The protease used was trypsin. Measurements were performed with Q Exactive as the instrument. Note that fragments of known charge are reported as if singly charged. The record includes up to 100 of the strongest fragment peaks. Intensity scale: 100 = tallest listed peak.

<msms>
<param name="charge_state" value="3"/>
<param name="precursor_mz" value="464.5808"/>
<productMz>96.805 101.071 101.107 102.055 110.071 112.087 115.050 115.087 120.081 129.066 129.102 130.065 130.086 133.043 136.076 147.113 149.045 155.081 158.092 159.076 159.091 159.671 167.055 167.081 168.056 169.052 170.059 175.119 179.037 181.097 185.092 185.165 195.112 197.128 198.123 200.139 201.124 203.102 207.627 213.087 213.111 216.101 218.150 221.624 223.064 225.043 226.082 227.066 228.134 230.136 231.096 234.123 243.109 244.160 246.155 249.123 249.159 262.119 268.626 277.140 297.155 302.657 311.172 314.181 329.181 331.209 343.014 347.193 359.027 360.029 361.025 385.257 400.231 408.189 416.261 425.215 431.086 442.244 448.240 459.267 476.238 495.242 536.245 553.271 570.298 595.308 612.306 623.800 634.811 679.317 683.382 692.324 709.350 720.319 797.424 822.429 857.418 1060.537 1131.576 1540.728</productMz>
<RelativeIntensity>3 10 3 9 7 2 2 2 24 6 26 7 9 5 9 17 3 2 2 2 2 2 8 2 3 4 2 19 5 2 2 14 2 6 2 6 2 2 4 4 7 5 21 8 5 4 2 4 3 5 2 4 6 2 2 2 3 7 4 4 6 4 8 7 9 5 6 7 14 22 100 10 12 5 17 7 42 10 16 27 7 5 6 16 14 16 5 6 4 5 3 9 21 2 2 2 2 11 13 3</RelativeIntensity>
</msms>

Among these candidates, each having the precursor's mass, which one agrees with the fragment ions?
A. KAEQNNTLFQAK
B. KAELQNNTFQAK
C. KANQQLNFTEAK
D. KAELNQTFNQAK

Final answer: C, KANQQLNFTEAK. How many b and y ions does each candidate match? 4 for A, 4 for B, 14 for C and 4 for D.

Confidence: 99%
Identified fragments: {"y1-H2O": 129.102, "F immonium": 120.081, "y2": 218.150, "y6": 709.350, "y1": 147.113, "y4": 448.240, "b5-NH3": 553.271, "y5": 595.308, "b5": 570.298, "y9-H2O": 1060.537, "Q immonium": 101.071, "b4": 442.244, "E immonium": 102.055, "y3-H2O": 329.181, "y6-NH3": 692.324, "y1-NH3": 130.086, "b4^2": 221.624, "b4-NH3^2": 213.111, "b4-NH3": 425.215, "y3": 347.193, "b3": 314.181, "b2": 200.139, "y11-NH3^2": 623.800, "b3-NH3": 297.155, "b5-NH3^2": 277.140, "a1": 101.107, "b6": 683.382, "y2-NH3": 201.124, "b7": 797.424, "y7": 822.429}